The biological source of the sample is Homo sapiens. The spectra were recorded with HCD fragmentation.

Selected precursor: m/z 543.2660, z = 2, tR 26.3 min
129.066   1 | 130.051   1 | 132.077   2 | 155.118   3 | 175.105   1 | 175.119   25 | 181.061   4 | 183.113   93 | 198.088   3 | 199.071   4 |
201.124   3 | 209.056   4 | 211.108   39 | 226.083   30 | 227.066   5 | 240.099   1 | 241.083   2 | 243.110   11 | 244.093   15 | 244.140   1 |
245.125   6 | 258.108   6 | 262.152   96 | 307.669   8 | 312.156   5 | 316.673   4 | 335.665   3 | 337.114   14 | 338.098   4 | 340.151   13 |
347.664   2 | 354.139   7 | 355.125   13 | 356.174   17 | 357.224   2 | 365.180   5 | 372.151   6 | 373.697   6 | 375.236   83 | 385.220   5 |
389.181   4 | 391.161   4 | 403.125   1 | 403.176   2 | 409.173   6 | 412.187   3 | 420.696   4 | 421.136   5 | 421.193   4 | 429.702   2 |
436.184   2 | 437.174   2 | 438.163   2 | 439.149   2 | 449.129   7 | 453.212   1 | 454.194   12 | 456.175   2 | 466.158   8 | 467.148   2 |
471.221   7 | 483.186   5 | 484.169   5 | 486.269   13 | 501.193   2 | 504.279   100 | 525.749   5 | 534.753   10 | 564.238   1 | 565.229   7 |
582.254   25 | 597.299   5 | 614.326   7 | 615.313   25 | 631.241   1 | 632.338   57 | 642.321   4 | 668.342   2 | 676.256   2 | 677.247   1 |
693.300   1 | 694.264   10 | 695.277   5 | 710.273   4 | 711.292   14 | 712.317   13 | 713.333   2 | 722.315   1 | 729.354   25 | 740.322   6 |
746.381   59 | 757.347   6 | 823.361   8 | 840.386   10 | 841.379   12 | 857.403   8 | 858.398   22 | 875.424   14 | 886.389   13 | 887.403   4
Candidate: [Gln->pyro-Glu]-QVENQELSR, very strong
Precursor error: +2.3 ppm
Protein match: G-protein coupled receptor family C group 5 member D (GPRC5D, Q9NZD1)
Location: 290-298
Organism: Homo sapiens
Neutral mass: 1084.517 Da
Ion assignments: 175.119: y1; 183.113: a2; 201.124: int LS; 211.108: b2; 226.083: int EN-18; 240.099: int QE-18; 243.110: int NQ; 244.093: int EN; 244.140: y2-18; 245.125: y2-17; 258.108: int QE; 262.152: y2; 307.669: y5-18^2; 312.156: a3; 316.673: y5^2; 340.151: b3; 354.139: int ENQ-18; 357.224: y3-18; 365.180: y6-17^2; 372.151: int ENQ; 373.697: y6^2; 375.236: y3; 429.702: y7-17^2; 436.184: b4-18; 454.194: b4; 471.221: int VENQ; 486.269: y4-18; 501.193: int ENQE; 504.279: y4; 534.753: p-17^2; 564.238: b5-18; 565.229: b5-17; 582.254: b5; 614.326: y5-18; 615.313: y5-17; 632.338: y5; 694.264: b6-17; 711.292: b6; 729.354: y6-17; 746.381: y6; 858.398: y7-17; 875.424: y7